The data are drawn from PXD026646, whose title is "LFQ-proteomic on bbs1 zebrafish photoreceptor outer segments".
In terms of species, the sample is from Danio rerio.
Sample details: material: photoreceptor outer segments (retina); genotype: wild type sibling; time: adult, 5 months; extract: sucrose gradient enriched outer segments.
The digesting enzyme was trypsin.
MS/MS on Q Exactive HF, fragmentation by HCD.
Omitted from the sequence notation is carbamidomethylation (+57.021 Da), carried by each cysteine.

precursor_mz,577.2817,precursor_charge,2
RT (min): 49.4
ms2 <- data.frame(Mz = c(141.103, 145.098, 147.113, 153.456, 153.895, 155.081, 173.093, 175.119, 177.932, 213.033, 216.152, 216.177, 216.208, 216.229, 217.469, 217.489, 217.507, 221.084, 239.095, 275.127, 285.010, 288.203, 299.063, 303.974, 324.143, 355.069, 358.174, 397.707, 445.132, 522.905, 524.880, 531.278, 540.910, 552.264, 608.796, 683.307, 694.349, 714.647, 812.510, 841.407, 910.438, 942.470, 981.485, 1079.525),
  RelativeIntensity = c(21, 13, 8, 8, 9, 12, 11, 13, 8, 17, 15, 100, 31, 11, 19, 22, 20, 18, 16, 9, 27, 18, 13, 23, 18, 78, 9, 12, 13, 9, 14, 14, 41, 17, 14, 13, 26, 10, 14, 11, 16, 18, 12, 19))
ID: ATANIMFEEK
Estimated confidence: 90%
Precursor mass error: +0.3 ppm
Share of listed intensity explained: 13%
Backbone bonds with an ion: 6 of 9
Source protein: Receptor expression-enhancing protein 5 (reep5, Q6PBX9)
Protein positions: 177-186
Species: Danio rerio
Order not shown by the fragments: A1-T2, F7-E9
Fragment assignments: y4 at 552.26 | y7 at 910.44 | y5 at 683.31 | a2 at 145.10 | y8 at 981.49 | b2-18 at 155.08 | b2 at 173.09 | b4 at 358.17 | y1 at 147.11